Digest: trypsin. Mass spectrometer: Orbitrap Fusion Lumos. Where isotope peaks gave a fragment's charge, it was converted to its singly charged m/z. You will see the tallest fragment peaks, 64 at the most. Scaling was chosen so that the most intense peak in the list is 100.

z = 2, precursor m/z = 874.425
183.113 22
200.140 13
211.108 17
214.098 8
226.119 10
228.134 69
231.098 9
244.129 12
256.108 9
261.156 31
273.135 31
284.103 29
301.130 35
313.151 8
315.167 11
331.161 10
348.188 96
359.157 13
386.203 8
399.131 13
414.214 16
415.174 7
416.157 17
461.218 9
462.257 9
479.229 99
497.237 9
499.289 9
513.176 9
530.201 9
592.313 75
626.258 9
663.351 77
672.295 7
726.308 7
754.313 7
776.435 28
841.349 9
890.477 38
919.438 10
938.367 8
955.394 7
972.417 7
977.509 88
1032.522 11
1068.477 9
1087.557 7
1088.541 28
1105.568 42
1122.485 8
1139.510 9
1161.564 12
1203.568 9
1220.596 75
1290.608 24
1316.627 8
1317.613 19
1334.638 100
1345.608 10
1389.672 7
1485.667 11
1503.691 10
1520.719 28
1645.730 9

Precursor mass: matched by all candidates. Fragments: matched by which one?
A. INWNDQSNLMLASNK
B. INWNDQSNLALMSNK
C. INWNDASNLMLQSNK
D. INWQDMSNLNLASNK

Answer: B
Tally of matched b and y ions: 13 for A, 15 for B, 8 for C and 6 for D.

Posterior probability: 99%
Fragment matches: 200.14 is a2 | 211.11 is b2-NH3 | 228.13 is b2 | 244.13 is y2-NH3 | 261.16 is y2 | 273.14 is NW-CO internal | 301.13 is NW internal | 315.17 is SNL internal | 331.16 is y3-NH3 | 348.19 is y3 | 386.20 is SNLA internal | 414.21 is b3 | 415.17 is NWN internal | 416.16 is WND internal | 461.22 is y4-H2O | 479.23 is y4 | 530.20 is NWND internal | 592.31 is y5 | 626.26 is b5-NH3 | 663.35 is y6 | 754.31 is b6-NH3 | 776.44 is y7 | 841.35 is b7-NH3 | 890.48 is y8 | 955.39 is b8-NH3 | 972.42 is b8 | 977.51 is y9 | 1068.48 is b9-NH3 | 1087.56 is y10-H2O | 1088.54 is y10-NH3 | 1105.57 is y10 | 1139.51 is b10-NH3 | 1203.57 is y11-NH3 | 1220.60 is y11 | 1316.63 is y12-H2O | 1317.61 is y12-NH3 | 1334.64 is y12 | 1503.69 is y13-NH3 | 1520.72 is y13